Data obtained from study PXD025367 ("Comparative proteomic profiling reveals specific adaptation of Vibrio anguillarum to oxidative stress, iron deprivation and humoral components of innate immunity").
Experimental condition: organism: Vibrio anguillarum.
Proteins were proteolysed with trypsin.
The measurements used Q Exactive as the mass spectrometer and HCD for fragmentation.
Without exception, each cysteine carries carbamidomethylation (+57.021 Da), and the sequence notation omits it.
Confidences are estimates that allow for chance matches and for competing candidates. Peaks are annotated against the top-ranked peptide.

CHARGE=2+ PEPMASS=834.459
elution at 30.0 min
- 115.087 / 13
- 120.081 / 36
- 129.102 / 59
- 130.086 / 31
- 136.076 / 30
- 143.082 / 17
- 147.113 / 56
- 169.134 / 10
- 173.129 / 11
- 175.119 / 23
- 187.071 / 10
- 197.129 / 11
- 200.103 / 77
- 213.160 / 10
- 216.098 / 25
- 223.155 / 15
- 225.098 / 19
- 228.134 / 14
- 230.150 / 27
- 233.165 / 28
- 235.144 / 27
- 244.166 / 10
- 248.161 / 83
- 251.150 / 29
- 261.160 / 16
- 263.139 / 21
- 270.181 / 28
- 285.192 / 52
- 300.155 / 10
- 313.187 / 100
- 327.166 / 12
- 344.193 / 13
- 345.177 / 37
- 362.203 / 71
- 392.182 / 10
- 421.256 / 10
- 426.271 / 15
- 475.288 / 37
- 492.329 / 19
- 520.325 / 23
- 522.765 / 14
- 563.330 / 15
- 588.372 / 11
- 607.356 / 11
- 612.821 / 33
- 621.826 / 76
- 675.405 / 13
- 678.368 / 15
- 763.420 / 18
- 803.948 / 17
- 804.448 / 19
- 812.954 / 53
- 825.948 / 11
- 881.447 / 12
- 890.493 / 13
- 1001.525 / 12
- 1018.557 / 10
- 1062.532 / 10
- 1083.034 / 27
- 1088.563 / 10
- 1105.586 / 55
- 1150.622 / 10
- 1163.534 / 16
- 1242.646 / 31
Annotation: 147.113 -> y1+ +K; 248.161 -> y2+ +T; 362.203 -> y3+ +N; 475.288 -> y4+ +I; 588.372 -> y5+ +L; 675.405 -> y6+ +S; 890.493 -> y8+ +NT; 1018.557 -> y9+ +Q; 1105.586 -> y10+ +S; 1242.646 -> y11+ +H; 621.826 -> y11++; 678.368 -> y12++ +L; 763.420 -> y14++ +GL; 143.082 -> b1+ +(+43.01)-V; 200.103 -> b2+ +G; 313.187 -> b3+ +L; 426.271 -> b4+ +L; 563.330 -> b5+ +H; 129.102 -> y1-H2O+; 130.086 -> y1-NH3+; 230.150 -> y2-H2O+; 344.193 -> y3-H2O+; 345.177 -> y3-NH3+; 1001.525 -> y9-NH3+; 1088.563 -> y10-NH3+; 612.821 -> y11-H2O++; 1062.532 -> b10-H2O+; 115.087 -> a1+; 285.192 -> a3+; 825.948 -> parent-NH3++; 216.098 -> internal SQ; 223.155 -> internal LH-CO; 225.098 -> internal HS; 228.134 -> internal IN; 251.150 -> internal LH; 421.256 -> internal GLLH
Assignment: (+43.01)-VGLLHSQNTSLINTK (tentative); or (+43.01)-VGLLHSQNTSLLNTK (tentative)
The I/L forms fit the peaks equally well.
Measured neutral mass: 1666.903 Da